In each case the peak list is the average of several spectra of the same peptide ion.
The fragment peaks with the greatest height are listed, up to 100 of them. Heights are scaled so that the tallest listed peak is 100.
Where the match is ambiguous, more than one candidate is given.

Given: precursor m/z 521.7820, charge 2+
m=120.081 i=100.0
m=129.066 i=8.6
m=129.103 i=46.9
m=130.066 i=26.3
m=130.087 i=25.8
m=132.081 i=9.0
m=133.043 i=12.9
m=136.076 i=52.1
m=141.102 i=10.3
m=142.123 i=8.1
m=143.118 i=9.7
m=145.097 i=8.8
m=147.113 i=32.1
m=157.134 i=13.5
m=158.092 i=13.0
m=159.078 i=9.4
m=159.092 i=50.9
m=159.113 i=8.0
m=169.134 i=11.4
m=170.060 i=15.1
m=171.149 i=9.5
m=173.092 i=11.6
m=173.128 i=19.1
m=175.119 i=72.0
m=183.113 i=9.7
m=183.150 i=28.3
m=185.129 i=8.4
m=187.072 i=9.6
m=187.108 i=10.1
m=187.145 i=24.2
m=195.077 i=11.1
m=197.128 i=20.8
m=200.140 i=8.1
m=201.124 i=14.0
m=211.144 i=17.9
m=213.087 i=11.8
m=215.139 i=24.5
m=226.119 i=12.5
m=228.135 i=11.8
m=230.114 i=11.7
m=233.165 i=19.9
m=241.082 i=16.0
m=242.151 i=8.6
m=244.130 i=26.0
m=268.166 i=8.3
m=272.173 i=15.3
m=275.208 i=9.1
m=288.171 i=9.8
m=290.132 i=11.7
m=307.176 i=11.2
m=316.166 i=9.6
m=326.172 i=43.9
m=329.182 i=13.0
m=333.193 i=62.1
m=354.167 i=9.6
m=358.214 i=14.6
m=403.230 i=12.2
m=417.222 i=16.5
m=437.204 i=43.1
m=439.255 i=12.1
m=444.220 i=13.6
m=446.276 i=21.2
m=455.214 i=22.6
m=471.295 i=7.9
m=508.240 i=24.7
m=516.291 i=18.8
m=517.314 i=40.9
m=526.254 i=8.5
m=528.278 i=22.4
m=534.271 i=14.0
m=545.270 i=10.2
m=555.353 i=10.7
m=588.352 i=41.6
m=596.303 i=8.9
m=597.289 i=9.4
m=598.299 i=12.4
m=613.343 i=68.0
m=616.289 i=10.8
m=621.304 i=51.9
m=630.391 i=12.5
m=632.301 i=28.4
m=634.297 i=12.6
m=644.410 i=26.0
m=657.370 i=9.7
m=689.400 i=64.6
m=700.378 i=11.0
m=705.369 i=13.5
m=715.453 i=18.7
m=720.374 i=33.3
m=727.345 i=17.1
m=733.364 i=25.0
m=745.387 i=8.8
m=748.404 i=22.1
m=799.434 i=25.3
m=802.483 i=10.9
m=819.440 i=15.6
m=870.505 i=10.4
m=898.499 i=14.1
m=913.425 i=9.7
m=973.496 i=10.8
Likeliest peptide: Q[Gln->pyro-Glu]EITAALWK (firm)
Mods: cyclisation to pyroglutamate on Q1; Chemical formula: C49H75N11O14; Matched intensity: 32%; Protein's organism: Escherichia coli; Residues whose order the peaks leave open: Q1-E2
Identified fragments: 689.400: y6+ | 333.193: y2+ | 159.092: imm W | 129.103: y1-H2O+ | 326.172: a3+ | 437.204: b4-H2O+ | 588.352: y5+ | 517.314: y4+ | 147.113: y1+ | 244.130: int TAA | 130.087: y1-NH3+ | 508.240: b5-H2O+ | 455.214: b4+ | 446.276: y3+ | 241.082: b2+ | 226.119: int TAA-H2O | 213.087: a2+ | 802.483: y7+ | 316.166: y2-NH3+ | 354.167: b3+ | 597.289: b6+ | 526.254: b5+

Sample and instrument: The origin of the sample is Escherichia coli. MS/MS fragmentation: HCD.